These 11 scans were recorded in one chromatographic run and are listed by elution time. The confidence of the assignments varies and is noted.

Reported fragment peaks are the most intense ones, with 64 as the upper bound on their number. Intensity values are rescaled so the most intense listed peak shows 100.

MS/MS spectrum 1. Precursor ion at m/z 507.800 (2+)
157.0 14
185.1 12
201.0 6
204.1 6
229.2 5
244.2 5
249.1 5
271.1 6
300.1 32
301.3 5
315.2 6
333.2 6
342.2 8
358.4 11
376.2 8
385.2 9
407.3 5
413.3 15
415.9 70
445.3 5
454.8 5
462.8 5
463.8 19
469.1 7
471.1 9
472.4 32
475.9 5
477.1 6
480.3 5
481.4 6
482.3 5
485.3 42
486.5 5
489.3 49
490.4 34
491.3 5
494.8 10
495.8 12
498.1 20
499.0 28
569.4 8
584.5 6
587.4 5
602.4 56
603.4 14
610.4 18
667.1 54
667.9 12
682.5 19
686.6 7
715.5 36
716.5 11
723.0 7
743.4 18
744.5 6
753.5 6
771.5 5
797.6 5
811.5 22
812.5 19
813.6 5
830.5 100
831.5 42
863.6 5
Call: unknown

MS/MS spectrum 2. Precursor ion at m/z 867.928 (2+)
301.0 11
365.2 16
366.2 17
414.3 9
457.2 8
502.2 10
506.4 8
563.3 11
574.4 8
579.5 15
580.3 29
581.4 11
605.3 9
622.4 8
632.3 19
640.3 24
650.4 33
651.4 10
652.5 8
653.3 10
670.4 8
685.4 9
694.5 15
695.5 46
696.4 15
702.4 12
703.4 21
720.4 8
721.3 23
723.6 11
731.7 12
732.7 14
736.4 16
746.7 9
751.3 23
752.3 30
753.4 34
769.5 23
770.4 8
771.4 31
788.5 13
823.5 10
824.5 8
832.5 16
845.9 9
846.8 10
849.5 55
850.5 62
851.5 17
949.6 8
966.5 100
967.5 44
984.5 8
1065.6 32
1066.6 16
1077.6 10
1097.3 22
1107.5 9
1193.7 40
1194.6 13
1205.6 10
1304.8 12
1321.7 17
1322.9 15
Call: NEGLQQVSQTSSDITK
Match confidence: 99%
Share of listed intensity explained: 42%
Species: Bacillus subtilis
Specificity: one end was not made by the enzyme
Fragment assignments:
301.0,b3
414.3,b4
563.3,y5
632.3,y6-H2O
650.4,y6
651.4,y6 iso1
653.3,b6-NH3
670.4,b6
746.7,y14 2+
751.3,y7 or b7-H2O
752.3,b7-NH3
769.5,b7
770.4,b7 iso1
949.6,y9-NH3
966.5,y9
967.5,y9 iso1
984.5,b9
1065.6,y10
1066.6,y10 iso1
1193.7,y11
1194.6,y11 iso1
1321.7,y12
1322.9,y12 iso1

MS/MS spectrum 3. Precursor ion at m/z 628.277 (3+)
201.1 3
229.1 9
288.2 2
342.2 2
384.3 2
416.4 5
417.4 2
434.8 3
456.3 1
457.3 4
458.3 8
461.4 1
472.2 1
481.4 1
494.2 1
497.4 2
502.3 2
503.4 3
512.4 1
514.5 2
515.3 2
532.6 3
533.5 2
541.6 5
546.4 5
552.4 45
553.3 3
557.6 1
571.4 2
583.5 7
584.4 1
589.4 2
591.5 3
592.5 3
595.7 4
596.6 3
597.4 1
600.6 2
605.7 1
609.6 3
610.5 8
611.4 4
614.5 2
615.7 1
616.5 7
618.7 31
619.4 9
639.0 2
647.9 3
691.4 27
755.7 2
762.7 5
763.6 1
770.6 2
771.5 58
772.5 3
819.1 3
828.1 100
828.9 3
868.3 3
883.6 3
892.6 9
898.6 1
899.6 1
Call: VEIC[Carbamidomethyl]SEC[Carbamidomethyl]HPFYTGRQ
Match confidence: 99%
Share of listed intensity explained: 61%
Species: Bacillus subtilis
Specificity: one end was not made by the enzyme
Fragment assignments:
201.1,a2
229.1,b2
434.8,y7 2+
502.3,b4
503.4,y8 2+
552.4,y13 3+
583.5,y9 2+
647.9,y10 2+
691.4,y11 2+
771.5,y12 2+ or y6
828.1,y13 2+
868.3,y7
892.6,y14 2+

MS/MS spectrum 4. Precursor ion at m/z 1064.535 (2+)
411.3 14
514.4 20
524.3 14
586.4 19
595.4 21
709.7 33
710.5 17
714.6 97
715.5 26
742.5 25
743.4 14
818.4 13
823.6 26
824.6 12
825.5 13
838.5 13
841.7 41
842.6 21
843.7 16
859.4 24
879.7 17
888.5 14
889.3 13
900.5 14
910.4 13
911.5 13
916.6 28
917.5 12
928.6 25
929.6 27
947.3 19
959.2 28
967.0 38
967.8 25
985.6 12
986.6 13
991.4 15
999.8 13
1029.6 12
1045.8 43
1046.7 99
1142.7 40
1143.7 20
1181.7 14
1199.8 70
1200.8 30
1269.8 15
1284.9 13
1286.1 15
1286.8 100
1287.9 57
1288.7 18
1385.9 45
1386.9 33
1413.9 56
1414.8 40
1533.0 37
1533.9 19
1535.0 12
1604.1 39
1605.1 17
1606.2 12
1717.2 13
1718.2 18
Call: GHTDIAFVSGPMAEPINRSK selected as M+1
Match confidence: 99%
Share of listed intensity explained: 69%
Species: Bacillus subtilis
Fragment assignments:
411.3,b4
524.3,b5
595.4,b6
714.6,y6
715.5,y6 iso1
742.5,b7
743.4,b7 iso1
823.6,b8-H2O
824.6,b8-H2O iso1
825.5,y7-H2O
841.7,b8
842.6,b8 iso1
843.7,y7
859.4,y16 2+
900.5,a9
916.6,y17 2+
928.6,b9
967.0,y18 2+
985.6,b10
991.4,b19 2+
1045.8,y9
1142.7,y10
1143.7,y10 iso1
1181.7,y11-H2O
1199.8,y11
1200.8,y11 iso1
1284.9,b13
1286.8,y12
1287.9,y12 iso1
1385.9,y13
1386.9,y13 iso1
1413.9,b14
1414.8,b14 iso1
1533.0,y14
1533.9,y14 iso1
1604.1,y15
1605.1,y15 iso1

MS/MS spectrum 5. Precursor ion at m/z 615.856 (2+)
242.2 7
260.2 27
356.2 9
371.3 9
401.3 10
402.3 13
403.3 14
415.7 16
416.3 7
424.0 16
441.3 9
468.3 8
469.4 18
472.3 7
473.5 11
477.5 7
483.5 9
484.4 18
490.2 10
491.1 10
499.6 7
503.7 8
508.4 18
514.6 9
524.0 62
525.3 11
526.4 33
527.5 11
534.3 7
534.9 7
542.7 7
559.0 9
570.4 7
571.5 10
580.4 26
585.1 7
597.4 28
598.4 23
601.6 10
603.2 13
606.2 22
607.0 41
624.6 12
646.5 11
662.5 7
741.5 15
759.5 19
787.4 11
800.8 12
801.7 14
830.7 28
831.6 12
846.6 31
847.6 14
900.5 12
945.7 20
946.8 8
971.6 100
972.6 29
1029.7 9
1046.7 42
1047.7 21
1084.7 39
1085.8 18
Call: AITDALRTELK
Match confidence: 99%
Share of listed intensity explained: 50%
Species: Bacillus subtilis
Specificity: one end was not made by the enzyme
Fragment assignments:
242.2,y2-H2O
260.2,y2
371.3,y3-H2O or b7 2+
401.3,b4
472.3,b5
473.5,y8 2+
490.2,y4
524.0,y9 2+
607.0,parent-H2O 2+
646.5,y5
741.5,b7
759.5,y6
830.7,y7
831.6,y7 iso1
945.7,y8
946.8,y8 iso1
971.6,b9
972.6,b9 iso1
1046.7,y9
1047.7,y9 iso1
1084.7,b10
1085.8,b10 iso1

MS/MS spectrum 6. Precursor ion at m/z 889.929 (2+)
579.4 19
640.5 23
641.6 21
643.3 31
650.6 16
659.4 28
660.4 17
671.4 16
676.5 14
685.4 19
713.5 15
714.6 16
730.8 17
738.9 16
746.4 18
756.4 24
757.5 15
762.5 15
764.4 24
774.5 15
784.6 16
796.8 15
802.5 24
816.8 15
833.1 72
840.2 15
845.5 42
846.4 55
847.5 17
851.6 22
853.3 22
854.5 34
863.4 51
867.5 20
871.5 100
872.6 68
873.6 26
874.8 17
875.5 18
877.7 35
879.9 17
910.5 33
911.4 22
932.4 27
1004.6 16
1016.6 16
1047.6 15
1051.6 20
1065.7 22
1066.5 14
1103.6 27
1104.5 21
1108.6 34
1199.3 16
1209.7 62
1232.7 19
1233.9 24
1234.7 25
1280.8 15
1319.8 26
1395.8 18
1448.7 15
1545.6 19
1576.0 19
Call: NPGDSVTGSTVNAN[Deamidated]GFLK
Match confidence: 90%
Share of listed intensity explained: 31%
Species: Bacillus subtilis
Fragment assignments:
579.4,y5
643.3,a7
671.4,b7
746.4,y7-H2O
764.4,y7
784.6,y16 2+
833.1,y17 2+
845.5,y8-H2O
846.4,y8-NH3
847.5,y8-NH3 iso1
863.4,y8
1051.6,y10
1108.6,y11
1209.7,y12
1395.8,y14

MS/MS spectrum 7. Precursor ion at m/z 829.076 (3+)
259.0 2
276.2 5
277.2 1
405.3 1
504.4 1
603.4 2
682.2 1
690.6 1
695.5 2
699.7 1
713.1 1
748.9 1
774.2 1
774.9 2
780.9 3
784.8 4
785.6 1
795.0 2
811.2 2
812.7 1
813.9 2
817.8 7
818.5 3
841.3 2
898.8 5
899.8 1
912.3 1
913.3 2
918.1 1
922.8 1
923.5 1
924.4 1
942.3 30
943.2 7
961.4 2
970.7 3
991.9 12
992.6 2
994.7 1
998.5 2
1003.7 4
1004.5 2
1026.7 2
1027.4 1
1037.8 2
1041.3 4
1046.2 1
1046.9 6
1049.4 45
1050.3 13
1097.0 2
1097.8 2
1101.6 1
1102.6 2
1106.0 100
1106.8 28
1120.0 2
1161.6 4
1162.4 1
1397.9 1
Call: FQIDVSDIAVNEAIEHALDEEK
Match confidence: 99%
Share of listed intensity explained: 58%
Species: Bacillus subtilis
Specificity: one end was not made by the enzyme
Fragment assignments:
784.8,y14 2+
898.8,y16 2+
942.3,y17 2+
970.7,y8
991.9,y18 2+
1041.3,b19 2+
1049.4,y19 2+
1106.0,y20 2+ or b20 2+

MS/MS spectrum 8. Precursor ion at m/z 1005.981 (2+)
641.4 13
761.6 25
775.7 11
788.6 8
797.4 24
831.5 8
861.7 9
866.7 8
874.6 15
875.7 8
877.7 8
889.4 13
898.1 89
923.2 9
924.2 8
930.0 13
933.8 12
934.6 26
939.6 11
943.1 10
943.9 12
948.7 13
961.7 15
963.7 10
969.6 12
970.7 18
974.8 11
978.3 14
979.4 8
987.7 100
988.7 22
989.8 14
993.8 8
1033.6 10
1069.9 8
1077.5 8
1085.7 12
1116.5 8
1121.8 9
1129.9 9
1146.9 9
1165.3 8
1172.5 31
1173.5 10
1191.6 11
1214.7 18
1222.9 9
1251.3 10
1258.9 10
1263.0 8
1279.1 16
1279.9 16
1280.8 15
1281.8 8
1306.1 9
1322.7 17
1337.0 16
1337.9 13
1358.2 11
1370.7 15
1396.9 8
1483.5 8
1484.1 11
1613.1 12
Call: TDPFFEQLVHGVLEHQD
Match confidence: 99%
Share of listed intensity explained: 24%
Species: Bacillus subtilis
Specificity: one end was not made by the enzyme
Fragment assignments:
641.4,y5
797.4,y7
898.1,y15 2+
934.6,y8
1033.6,y9
1077.5,b9
1146.9,y10
1214.7,b10
1370.7,b12
1613.1,b14

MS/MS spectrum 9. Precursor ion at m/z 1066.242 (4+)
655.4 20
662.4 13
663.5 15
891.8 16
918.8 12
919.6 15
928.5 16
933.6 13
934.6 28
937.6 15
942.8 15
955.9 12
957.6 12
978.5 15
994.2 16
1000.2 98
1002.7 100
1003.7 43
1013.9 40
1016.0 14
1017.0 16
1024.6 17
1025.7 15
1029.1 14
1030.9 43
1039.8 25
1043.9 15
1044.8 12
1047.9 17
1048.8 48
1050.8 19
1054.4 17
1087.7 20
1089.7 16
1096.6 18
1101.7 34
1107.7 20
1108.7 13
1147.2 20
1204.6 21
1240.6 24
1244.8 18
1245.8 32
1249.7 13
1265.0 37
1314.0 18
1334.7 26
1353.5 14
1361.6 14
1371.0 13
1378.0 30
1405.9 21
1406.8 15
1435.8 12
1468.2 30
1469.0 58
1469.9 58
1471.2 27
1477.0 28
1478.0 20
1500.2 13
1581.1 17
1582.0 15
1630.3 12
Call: ETAAEHDITQPIFVDSDHALTDAFENEYVPAYYVFDK selected as M+1
Match confidence: 35%
Also possible: ETAAEHDITQ[Deamidated]PIFVDSDHALTDAFENEYVPAYYVFDK [10%]; ETAAEHDITQPIFVDSDHALTDAFEN[Deamidated]EYVPAYYVFDK [5%]
Fragment assignments (first sequence):
1000.2,b27 3+
1002.7,y8
1003.7,y8 iso1
1030.9,b19-H2O 2+
1039.8,b19 2+
1096.6,b10
1101.7,y9
1265.0,y10
1378.0,b25 2+
1435.8,b13-H2O
1581.1,b28 2+
1630.3,b29 2+

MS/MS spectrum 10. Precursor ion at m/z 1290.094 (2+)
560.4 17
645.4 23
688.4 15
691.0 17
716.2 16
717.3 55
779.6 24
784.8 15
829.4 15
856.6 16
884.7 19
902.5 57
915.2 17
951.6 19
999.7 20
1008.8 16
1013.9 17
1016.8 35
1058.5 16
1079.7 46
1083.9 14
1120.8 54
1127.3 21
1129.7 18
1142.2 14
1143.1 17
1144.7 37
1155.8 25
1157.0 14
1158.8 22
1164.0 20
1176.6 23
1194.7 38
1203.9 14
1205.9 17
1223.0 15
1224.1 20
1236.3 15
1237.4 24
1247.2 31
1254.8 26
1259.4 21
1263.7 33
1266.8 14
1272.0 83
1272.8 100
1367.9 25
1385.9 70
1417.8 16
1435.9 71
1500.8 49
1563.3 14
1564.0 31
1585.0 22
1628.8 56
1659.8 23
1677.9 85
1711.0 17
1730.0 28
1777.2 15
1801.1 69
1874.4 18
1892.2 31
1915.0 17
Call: MSDLLQDVNQQLDQTANTLESTD
Match confidence: 99%
Share of listed intensity explained: 51%
Species: Bacillus subtilis
Specificity: one end was not made by the enzyme
Fragment assignments:
560.4,b5
688.4,b6
779.6,y7
884.7,b8-H2O
902.5,b8
951.6,y9
999.7,b9-NH3
1016.8,b9
1079.7,y10
1144.7,b10
1194.7,y11
1254.8,b11-H2O
1272.8,b11
1367.9,b12-H2O
1385.9,b12
1417.8,y13-H2O
1435.9,y13
1500.8,b13
1564.0,y14
1677.9,y15
1730.0,b15
1801.1,b16
1892.2,y17
1915.0,b17

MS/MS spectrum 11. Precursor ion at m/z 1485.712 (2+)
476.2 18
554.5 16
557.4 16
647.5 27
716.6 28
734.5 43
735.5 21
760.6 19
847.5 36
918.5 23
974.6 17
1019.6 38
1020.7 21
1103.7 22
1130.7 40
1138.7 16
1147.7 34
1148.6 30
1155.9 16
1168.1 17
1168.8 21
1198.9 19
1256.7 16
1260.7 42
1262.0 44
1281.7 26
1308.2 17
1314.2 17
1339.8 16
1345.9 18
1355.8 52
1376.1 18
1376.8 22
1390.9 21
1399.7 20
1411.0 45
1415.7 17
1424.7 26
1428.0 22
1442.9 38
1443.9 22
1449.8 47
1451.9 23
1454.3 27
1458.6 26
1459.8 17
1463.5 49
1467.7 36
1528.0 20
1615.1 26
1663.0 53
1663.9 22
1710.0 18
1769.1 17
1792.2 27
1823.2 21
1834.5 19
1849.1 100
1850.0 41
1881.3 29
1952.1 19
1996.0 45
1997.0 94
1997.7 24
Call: AFIN[Deamidated]GNTGVVFGEWSEIQTAIEENQSK selected as M+1
Match confidence: 90%
Share of listed intensity explained: 38%
Species: Bacillus subtilis
Fragment assignments:
734.5,y6
735.5,y6 iso1
847.5,y7
918.5,y8
974.6,b10
1019.6,y9
1020.7,y9 iso1
1103.7,b11-H2O
1130.7,y10-NH3
1147.7,y10
1148.6,y10 iso1
1260.7,y11
1449.8,y26 2+
1663.0,y14
1663.9,y14 iso1
1710.0,b16
1849.1,y16
1850.0,y16 iso1
1996.0,y17

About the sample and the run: The material is from Bacillus subtilis subsp. subtilis str. 168. Conditions of this sample: strain: 168 trp+; material: cells (intracellular proteins); extract: Lys-C digest; method: LTQ Orbitrap Elite, CID. Tandem mass spectra were obtained by CID. MS2 resolution: low (0.5 m/z tolerance).